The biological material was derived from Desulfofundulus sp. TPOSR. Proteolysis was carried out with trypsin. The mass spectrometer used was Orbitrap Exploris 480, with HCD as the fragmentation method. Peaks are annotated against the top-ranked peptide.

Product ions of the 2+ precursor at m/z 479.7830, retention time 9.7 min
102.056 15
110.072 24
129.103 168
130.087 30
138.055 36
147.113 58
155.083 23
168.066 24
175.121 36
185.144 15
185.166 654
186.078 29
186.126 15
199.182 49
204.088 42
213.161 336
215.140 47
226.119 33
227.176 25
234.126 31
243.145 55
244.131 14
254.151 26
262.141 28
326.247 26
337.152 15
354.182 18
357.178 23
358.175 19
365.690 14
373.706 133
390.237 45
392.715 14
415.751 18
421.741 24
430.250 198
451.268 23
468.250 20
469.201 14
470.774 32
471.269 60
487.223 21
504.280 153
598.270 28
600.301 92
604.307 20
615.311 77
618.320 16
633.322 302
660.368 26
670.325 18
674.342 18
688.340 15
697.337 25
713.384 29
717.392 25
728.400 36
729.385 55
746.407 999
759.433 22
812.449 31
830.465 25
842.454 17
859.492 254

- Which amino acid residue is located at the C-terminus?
  It is lysine (K).

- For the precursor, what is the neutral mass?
  From (m/z − 1.00728) × 2 we get 957.551 Da.

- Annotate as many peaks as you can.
  y1	147.113
y2	262.141
y3	390.237
y4	504.280
y5	633.322
y6	746.407
y6²⁺	373.706
y7	859.492
y7²⁺	430.250
b2	213.161
b3	326.247
b7	812.449
y1-H2O	129.103
y1-NH3	130.087
y2-H2O	244.131
y5-H2O	615.311
y6-H2O	728.400
y6-NH3	729.385
a2	185.166
precursor-H2O²⁺	470.774
precursor-NH3²⁺	471.269
internal LL-CO	199.182
internal LL	227.176
internal NK	243.145
internal LEN	357.178
internal NKD	358.175
immonium E	102.056

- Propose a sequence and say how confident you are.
  VLLENKDK
Est. probability: 0.99
Other possibilities: -

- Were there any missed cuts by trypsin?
  1, located after K6.

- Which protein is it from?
  Fur family transcriptional regulator, ferric uptake regulator (SAMN02745219_00622, A0A1M6CBN9, Desulfofundulus thermosubterraneus), residues 29 to 36.

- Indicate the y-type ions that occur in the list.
  y1, y2, y3, y4, y5, y6 and y7.